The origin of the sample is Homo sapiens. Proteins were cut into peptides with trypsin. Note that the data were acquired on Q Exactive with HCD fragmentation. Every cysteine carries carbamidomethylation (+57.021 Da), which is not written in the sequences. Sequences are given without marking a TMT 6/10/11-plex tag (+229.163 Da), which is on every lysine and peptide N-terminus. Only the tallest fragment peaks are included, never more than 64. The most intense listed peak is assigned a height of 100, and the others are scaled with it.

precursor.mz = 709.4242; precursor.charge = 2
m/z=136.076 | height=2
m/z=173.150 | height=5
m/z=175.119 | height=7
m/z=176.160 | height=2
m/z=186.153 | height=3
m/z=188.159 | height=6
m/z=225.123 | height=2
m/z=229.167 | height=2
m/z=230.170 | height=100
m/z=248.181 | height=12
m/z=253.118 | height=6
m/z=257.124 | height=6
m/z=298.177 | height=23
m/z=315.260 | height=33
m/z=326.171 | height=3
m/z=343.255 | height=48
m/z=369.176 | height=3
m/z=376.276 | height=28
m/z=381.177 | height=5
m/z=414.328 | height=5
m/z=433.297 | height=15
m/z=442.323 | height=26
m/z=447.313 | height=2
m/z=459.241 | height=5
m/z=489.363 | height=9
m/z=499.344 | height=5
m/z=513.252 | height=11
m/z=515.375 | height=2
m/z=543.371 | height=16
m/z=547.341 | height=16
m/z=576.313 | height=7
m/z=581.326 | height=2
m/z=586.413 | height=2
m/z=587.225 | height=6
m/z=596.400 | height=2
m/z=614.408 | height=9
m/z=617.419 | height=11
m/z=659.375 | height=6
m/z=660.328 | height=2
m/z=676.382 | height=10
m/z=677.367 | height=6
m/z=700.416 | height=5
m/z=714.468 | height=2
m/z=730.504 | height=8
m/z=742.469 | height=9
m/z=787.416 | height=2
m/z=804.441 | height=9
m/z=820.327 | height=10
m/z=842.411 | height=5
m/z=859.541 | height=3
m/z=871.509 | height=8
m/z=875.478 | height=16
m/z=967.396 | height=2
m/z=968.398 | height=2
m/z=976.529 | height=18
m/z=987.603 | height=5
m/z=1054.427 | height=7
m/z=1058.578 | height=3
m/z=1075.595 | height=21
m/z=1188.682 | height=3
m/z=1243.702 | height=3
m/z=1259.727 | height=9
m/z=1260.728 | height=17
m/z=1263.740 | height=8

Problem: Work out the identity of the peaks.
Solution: 376.276 -> y1, 433.297 -> y2, 547.341 -> y3, 676.382 -> y4, 804.441 -> y5, 875.478 -> y6, 976.529 -> y7, 1075.595 -> y8, 343.255 -> b1, 442.323 -> b2, 543.371 -> b3, 614.408 -> b4, 742.469 -> b5, 871.509 -> b6, 787.416 -> y5-NH3, 1058.578 -> y8-NH3, 596.400 -> b4-H2O, 315.260 -> a1, 414.328 -> a2, 515.375 -> a3, 586.413 -> a4, 714.468 -> a5, 700.416 -> prec-H2O(2+), 230.170 -> intact tag

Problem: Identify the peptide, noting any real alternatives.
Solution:
  IVTAQENGK - almost certain

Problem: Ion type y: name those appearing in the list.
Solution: y1, y2, y3, y4, y5, y6, y7 and y8.